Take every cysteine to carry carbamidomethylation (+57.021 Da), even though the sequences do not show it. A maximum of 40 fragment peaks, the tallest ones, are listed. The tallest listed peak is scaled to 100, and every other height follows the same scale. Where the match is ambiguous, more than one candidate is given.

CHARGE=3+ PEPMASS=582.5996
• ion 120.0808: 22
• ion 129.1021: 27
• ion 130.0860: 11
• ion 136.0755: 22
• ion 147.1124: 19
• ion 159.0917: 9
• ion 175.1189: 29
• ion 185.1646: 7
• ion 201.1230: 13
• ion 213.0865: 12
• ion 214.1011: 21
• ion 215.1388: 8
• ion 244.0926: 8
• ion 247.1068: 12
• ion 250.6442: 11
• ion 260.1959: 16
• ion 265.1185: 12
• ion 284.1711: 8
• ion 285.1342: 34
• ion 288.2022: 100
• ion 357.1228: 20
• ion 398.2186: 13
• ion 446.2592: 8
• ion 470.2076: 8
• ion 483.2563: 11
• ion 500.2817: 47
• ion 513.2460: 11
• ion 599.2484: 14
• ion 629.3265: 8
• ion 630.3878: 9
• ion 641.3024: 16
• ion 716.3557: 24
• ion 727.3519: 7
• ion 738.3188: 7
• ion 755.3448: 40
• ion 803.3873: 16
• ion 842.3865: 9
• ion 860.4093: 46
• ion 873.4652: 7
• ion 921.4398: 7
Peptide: FHLDQNMGSSEPDLR
Assignment confidence: 99%
Mods: none
Molecular formula: C73H112N22O26S
Mass error: -4.0 ppm
Share of listed intensity explained: 64%
Cleavages seen: 12 of 14
Protein match: Protein WWC2 (Wwc2, Q6NXJ0)
Precursor neutral mass: 1744.777 Da
Residues whose order the peaks leave open: F1-H2, P12-D13
Peak identities: y2+ (288.2022) | y4+ (500.2817) | y8+ (860.4093) | b6+ (755.3448) | b2+ (285.1342) | y1+ (175.1189) | y6+ (716.3557) | F immonium (120.0808) | y7+ (803.3873) | b5+ (641.3024) | b3+ (398.2186) | int. PD (213.0865) | b4+ (513.2460) | y4++ (250.6442) | y4-NH3+ (483.2563) | y5+ (629.3265) | int. DQ (244.0926) | a6+ (727.3519) | b6-NH3+ (738.3188)

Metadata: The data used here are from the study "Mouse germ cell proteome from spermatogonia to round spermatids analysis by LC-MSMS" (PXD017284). The sample was taken from Mus musculus. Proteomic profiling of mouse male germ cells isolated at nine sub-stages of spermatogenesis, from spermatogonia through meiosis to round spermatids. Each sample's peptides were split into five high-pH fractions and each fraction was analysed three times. Conditions of this sample: material: male germ cells; time: round spermatids; fraction: fraction 1. Digestion: trypsin. For these measurements the instrument was Q Exactive HF and fragmentation was done by HCD.